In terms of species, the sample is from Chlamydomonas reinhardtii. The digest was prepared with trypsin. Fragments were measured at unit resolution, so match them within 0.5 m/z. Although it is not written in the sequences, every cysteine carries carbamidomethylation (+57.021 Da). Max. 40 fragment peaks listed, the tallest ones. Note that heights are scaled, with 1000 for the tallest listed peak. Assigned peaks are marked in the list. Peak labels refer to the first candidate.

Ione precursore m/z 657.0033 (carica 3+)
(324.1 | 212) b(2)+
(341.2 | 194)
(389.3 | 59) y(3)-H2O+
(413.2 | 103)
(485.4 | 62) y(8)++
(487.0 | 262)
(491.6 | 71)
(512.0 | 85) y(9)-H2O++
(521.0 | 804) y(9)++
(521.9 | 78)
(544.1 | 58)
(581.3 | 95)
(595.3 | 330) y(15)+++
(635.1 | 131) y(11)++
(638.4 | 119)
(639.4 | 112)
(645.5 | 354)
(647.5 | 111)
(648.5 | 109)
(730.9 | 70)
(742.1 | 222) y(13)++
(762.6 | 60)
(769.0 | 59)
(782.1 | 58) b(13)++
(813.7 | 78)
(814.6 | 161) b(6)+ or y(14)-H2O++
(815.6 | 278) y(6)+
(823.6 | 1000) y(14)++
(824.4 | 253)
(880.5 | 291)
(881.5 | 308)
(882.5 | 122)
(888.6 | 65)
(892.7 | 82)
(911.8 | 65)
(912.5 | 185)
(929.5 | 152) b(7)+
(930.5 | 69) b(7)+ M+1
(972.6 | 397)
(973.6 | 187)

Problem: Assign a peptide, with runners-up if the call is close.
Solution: WHYTIIDAPGHRDFIK (99%)

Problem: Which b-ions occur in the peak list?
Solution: b2, b7 and b13.